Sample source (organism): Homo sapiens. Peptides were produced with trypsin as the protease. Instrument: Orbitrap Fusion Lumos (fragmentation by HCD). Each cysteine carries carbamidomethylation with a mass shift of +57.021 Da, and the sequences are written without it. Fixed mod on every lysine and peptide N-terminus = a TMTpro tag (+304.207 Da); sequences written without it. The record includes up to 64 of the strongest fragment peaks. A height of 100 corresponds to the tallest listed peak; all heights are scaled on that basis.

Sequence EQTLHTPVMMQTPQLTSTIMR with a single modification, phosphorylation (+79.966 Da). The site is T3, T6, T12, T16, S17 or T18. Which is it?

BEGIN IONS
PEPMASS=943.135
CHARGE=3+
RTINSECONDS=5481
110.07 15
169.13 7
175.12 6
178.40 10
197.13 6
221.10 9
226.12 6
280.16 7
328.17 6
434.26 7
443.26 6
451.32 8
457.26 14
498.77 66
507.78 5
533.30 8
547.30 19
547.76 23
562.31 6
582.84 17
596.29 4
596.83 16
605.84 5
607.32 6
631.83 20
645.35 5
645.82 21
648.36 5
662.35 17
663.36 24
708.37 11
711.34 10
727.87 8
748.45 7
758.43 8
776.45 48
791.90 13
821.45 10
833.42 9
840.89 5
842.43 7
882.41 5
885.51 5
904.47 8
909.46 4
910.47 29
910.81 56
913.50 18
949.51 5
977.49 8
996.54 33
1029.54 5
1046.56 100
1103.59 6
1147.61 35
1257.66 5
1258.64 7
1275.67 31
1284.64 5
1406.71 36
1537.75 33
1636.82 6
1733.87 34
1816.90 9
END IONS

T6 bears the modification, and the peptide is EQTLHT[+79.9663]PVMMQTPQLTSTIMR. Evidence: b_3 at 663.36, b_4 at 776.45 and b_5 at 913.50. Fits T6. Does not fit T3. y_10 at 1147.61, y_12 at 1406.71 and y_15 at 1733.87: consistent with T6, not with T12. The fragment evidence, y_9 at 1046.56, y_10 at 1147.61 and y_12 at 1406.71, agrees with T6 but not with T16.

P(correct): 0.99
Assignments:
175.12  y_1
607.32  y_5
708.37  y_6
821.45  y_7
949.51  y_8
1046.56  y_9
1147.61  y_10
1275.67  y_11
1406.71  y_12
1537.75  y_13
1636.82  y_14
1733.87  y_15
434.26  b_1
562.31  b_2
663.36  b_3
776.45  b_4
913.50  b_5
457.26  b_5^2+
547.76  b_6^2+
596.29  b_7^2+
645.82  b_8^2+
711.34  b_9^2+
840.89  b_11^2+
1029.54  y_9-17
1257.66  y_11-18
1258.64  y_11-17
1816.90  y_16-98
977.49  y_17-98^2+
645.35  b_3-18
758.43  b_4-18
996.54  b_6-98
498.77  b_6-98^2+
547.30  b_7-98^2+
596.83  b_8-98^2+
662.35  b_9-98^2+
727.87  b_10-98^2+
791.90  b_11-98^2+
842.43  b_12-98^2+
882.41  b_12-18^2+
748.45  a_4
885.51  a_5
910.47  prec-98^3+
169.13  internal PV-28
197.13  internal PV
226.12  internal PQ
328.17  internal PVM
110.07  imm H
910.81  prec-98^3+ M+1